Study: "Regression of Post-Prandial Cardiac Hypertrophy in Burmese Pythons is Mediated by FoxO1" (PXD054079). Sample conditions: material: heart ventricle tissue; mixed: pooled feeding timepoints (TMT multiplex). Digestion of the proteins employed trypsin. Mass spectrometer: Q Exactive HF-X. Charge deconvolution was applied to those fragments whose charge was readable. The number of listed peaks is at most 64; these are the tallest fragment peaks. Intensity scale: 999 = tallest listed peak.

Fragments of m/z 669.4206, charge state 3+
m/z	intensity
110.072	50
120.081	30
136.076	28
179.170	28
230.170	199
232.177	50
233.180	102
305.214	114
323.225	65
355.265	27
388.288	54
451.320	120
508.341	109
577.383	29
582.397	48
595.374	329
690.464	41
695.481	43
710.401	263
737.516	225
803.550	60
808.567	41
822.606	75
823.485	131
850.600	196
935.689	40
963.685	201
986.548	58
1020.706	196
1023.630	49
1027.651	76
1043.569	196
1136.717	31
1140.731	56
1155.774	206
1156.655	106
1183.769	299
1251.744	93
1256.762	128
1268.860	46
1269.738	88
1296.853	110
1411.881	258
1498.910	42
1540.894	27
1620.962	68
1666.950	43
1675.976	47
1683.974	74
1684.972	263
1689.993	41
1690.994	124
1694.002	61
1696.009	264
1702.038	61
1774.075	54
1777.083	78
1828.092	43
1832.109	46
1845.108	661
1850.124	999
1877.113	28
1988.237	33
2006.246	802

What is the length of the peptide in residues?
The peptide is 10 residues long.

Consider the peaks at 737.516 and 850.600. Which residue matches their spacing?
The gap amounts to 113.084; the matching residue is leucine or isoleucine (L/I) at residue mass 113.084.

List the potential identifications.
* (+304.21)-K(+304.21)ILGYIDSGK(+304.21) (secure, 99%)

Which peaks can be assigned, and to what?
y1: 451.320
y2: 508.341
y3: 595.374
y4: 710.401
y5: 823.485
y6: 986.548
y7: 1043.569
y8: 1156.655
y9: 1269.738
b1: 737.516
b2: 850.600
b3: 963.685
b4: 1020.706
b5: 1183.769
b6: 1296.853
b7: 1411.881
b8: 1498.910
a2: 822.606
a3: 935.689
a5: 1155.774
a6: 1268.860
p: 2006.246
Imm-Y: 136.076
tag ion: 305.214

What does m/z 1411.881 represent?
The peak at m/z 1411.881 is the ion b7, which here means the first 7 residues (KILGYID), charge 1+.